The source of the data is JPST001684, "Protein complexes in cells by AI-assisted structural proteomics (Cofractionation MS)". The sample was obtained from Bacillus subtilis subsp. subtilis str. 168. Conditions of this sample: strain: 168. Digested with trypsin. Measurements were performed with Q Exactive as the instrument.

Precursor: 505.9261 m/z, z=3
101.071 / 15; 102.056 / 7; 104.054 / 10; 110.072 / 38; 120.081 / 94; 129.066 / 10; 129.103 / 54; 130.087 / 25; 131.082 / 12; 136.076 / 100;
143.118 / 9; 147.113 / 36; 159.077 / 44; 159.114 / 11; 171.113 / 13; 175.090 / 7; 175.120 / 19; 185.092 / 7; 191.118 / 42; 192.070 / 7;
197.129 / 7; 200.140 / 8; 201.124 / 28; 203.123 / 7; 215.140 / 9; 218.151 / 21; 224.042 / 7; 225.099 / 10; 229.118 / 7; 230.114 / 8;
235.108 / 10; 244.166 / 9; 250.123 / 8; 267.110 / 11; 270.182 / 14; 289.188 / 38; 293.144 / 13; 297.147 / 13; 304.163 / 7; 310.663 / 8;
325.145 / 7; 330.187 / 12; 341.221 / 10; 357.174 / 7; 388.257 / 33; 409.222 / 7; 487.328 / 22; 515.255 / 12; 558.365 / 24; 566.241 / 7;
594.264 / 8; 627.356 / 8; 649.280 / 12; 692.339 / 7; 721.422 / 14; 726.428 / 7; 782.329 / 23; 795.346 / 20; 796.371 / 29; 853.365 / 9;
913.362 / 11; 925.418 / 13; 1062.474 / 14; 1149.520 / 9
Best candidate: M[+15.9949]DRFTQYAVVAAK
Probability: 99%
Modifications: oxidation on M1
Mass error: +0.9 ppm
Bonds covered: 9 of 12
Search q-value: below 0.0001
From protein: 3-oxoacyl-[acyl-carrier-protein] synthase 2 (fabF, O34340)
Neutral mass: 1514.756 Da
Peaks accounted for: 147.113 (y1), 218.151 (y2), 289.188 (y3), 388.257 (y4), 487.328 (y5), 244.166 (y5^2), 558.365 (y6), 721.422 (y7), 627.356 (y11^2), 566.241 (b4), 795.346 (b6), 129.103 (y1-18), 130.087 (y1-17), 200.140 (y2-18), 201.124 (y2-17), 649.280 (b5-18), 325.145 (b5-18^2), 143.118 (internal-AV-28), 171.113 (internal-AV), 230.114 (internal-TQ), 235.108 (internal-YA), 270.182 (internal-AVV), 341.221 (internal-AVVA), 101.071 (imm. Q), 104.054 (imm. M), 120.081 (imm. F), 136.076 (imm. Y)